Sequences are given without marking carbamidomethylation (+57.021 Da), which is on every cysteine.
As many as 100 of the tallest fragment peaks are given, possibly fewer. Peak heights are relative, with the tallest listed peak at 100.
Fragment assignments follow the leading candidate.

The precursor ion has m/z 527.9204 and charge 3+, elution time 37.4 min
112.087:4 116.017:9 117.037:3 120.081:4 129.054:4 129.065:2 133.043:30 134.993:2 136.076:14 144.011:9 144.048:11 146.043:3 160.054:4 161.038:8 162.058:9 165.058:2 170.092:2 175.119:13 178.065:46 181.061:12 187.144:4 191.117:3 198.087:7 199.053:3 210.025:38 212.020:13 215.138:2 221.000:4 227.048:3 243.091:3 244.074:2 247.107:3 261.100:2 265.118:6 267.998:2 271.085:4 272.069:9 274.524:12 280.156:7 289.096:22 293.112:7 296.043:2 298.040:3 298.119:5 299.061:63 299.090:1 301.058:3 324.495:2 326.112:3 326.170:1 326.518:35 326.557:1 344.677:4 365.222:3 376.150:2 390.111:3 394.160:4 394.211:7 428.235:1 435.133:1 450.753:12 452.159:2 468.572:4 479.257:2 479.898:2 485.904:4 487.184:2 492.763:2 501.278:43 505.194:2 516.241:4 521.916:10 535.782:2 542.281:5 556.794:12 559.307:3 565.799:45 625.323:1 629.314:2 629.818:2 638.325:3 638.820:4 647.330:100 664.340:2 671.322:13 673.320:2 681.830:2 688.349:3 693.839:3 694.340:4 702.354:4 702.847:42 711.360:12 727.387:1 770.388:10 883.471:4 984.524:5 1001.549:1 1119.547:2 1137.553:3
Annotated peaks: 112.087 immonium R-NH3, 133.043 a1, 136.076 immonium Y, 175.119 y1, 187.144 int. TL-CO, 215.138 int. TL, 261.100 a2, 265.118 int. YE-CO, 271.085 b2-H2O, 272.069 b2-NH3, 280.156 y4++, 289.096 b2, 293.112 int. YE, 344.677 y5++, 376.150 int. YET-H2O, 394.160 int. YET, 394.211 y6++, 428.235 y3-NH3, 435.133 b3-NH3, 450.753 y7++, 452.159 b3, 492.763 y8-NH3++, 501.278 y8++, 521.916 p-H2O+++, 542.281 y4-NH3, 556.794 y9-H2O++, 559.307 y4, 565.799 y9++, 638.325 y10-H2O++, 638.820 y10-NH3++, 647.330 y10++, 671.322 y5-NH3, 688.349 y5, 702.354 y11-H2O++, 702.847 y11-NH3++, 711.360 y11++, 770.388 y6-NH3, 883.471 y7-NH3, 984.524 y8-NH3, 1001.549 y8
Assignment: CQYETLVENNRR - secure
Modifications: only the fixed ones; Formula: C64H104N22O23S; Calculated mass: 1580.7365 Da; Matched intensity: 55%; Cleavages seen: 9 of 11; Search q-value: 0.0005; Protein match: Keratin, type I cuticular Ha5 (KRT35, Q92764); Location: 271-282; Taxon: Homo sapiens; Precursor neutral mass: 1580.739 Da

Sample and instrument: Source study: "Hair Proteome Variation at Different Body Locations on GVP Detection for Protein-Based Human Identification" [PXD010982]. The biological material was derived from Homo sapiens. Experimental condition: material: hair. The peptides result from digestion with trypsin. Instrument used: Q Exactive. Fragmentation used: HCD.